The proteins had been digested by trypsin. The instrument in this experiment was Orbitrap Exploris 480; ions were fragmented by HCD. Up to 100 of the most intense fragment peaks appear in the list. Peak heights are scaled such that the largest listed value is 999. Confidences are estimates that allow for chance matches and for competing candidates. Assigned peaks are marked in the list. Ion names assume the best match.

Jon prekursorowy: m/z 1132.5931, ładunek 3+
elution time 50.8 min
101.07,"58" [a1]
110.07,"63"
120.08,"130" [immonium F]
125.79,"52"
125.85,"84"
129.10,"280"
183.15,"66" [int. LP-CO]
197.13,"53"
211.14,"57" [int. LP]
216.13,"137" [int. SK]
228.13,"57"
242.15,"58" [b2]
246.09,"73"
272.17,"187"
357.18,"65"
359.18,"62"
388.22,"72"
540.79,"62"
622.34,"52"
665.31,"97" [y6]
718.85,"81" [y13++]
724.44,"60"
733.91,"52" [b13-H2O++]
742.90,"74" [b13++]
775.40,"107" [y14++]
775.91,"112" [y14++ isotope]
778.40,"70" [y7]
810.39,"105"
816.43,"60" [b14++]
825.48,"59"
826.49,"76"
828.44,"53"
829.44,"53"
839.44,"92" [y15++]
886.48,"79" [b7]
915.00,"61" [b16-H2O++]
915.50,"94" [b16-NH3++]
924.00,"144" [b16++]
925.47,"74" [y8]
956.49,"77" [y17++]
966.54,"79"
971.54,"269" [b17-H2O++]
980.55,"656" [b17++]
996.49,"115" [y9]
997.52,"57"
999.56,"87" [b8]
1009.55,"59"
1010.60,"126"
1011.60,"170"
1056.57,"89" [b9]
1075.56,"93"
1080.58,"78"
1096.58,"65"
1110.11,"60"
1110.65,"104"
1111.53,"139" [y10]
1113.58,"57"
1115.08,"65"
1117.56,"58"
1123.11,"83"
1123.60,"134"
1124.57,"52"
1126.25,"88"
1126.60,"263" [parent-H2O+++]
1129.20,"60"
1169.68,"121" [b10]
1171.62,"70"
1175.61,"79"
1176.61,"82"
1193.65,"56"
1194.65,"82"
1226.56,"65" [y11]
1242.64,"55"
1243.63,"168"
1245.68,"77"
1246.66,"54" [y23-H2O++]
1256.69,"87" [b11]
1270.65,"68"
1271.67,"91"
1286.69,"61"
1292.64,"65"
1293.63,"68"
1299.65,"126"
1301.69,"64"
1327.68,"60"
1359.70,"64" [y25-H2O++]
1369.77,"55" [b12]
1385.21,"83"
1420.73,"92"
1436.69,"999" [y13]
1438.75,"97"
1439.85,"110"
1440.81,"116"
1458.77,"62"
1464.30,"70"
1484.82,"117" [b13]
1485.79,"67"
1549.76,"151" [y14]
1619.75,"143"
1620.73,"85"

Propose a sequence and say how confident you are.
QLVRYPELGISLDFSKLPLDDAFLSSMQGR (prob. 0.98)

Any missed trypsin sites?
Missed after R4 and K16; count 2.

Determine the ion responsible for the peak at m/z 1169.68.
Identity of m/z 1169.68: b10 - the first 10 residues (QLVRYPELGI), charge 1+.

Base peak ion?
m/z: 1436.69 | Ion: y13 | Description: the last 13 residues (PLDDAFLSSMQGR), charge 1+

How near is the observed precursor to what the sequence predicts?
The error is -0.6 ppm, given a calculated m/z of 1132.5938.